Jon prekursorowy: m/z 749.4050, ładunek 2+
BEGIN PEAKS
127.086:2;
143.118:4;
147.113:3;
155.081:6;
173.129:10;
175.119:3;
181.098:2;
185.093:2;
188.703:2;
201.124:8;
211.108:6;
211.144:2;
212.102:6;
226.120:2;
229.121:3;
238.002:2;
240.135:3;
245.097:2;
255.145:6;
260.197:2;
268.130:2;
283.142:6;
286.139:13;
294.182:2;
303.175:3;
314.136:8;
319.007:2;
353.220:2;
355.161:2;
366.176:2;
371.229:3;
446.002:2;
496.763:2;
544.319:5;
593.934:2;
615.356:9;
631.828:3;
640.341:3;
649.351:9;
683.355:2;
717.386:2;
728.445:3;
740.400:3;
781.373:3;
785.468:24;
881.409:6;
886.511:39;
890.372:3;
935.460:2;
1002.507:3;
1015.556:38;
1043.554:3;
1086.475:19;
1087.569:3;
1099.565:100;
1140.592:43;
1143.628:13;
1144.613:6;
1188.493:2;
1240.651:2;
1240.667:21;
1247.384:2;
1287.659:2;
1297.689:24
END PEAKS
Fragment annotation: 175.12 (y1 +R), 303.18 (y2 +Q), 544.32 (y4 +QL), 615.36 (y5 +A), 728.45 (y6 +L), 785.47 (y7 +G), 886.51 (y8 +T), 1015.56 (y9 +E), 1143.63 (y11 +GA), 1240.67 (y12 +P), 1297.69 (y13 +G), 649.35 (y13++), 201.12 (b2 +TV), 640.34 (y13-H2O++), 240.14 (b3-H2O), 173.13 (a2), 740.40 (prec-H2O++), 127.09 (GP-CO internal), 155.08 (GP internal), 212.10 (GPG internal), 226.12 (PGA internal), 283.14 (GPGA internal), 355.16 (PGAE internal)
Putative IDs:
1. TVGPGAETGLAQLQR - very strong
Elemental formula: C63H108N20O22
Calculated mass: 1496.7947 Da
Share of listed intensity explained: 46%
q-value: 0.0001
From protein: Protein KIAA0100 (LOC113508804, A0A7E5X3C0)
Observed mass: 1496.795 Da
Order taken from the database: T1-V2, G5-A6, Q12-L13

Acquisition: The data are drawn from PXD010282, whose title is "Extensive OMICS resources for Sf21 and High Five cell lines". The study's record names Spodoptera frugiperda and Trichoplusia ni. Conditions of this sample: strain: High Five; material: cells; extract: tryptic peptides, high pH reversed-phase prefractionated; method: MaxQuant Andromeda peak list, HCD FTMS. Proteolysis was carried out with trypsin. The software merged each recognised isotope cluster into one peak at charge 1.